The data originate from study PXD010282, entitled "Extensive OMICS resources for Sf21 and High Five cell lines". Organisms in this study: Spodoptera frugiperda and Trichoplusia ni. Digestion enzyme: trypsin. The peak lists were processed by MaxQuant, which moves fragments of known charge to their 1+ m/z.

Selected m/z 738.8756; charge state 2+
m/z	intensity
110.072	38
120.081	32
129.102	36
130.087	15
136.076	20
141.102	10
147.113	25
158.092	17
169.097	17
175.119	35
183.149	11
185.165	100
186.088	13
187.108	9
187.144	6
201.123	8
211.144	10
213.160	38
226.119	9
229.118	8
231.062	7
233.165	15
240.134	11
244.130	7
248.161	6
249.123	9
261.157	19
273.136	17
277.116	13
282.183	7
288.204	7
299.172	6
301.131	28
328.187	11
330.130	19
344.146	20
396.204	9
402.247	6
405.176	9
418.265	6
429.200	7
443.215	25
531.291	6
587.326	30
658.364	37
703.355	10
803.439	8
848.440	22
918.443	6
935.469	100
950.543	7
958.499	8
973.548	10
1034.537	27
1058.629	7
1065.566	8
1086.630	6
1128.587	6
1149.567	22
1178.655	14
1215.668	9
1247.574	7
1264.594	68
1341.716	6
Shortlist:
* VIDDVSW[+3.9949]AGQNIR, 90%
PTMs: oxidation to kynurenine on W7 | Formula: C63H101N19O22 | Theoretical neutral mass: 1475.7369 Da | Mass error: -0.1 ppm
Interpreted peaks: {"935.469": "y8", "185.165": "a2", "1264.594": "y11", "213.160": "b2", "658.364": "y6", "175.119": "y1", "587.326": "y5", "1034.537": "y9", "443.215": "b4", "848.440": "y7", "1149.567": "y10", "344.146": "IDD internal", "330.130": "DDV internal", "169.097": "VS-18 internal", "158.092": "y1-17", "186.088": "GQ internal", "328.187": "b3", "187.108": "VS internal", "229.118": "ID internal", "201.123": "ID-28 internal", "231.062": "DD internal", "288.204": "y2", "1247.574": "y11-17", "918.443": "y8-17", "402.247": "y3"}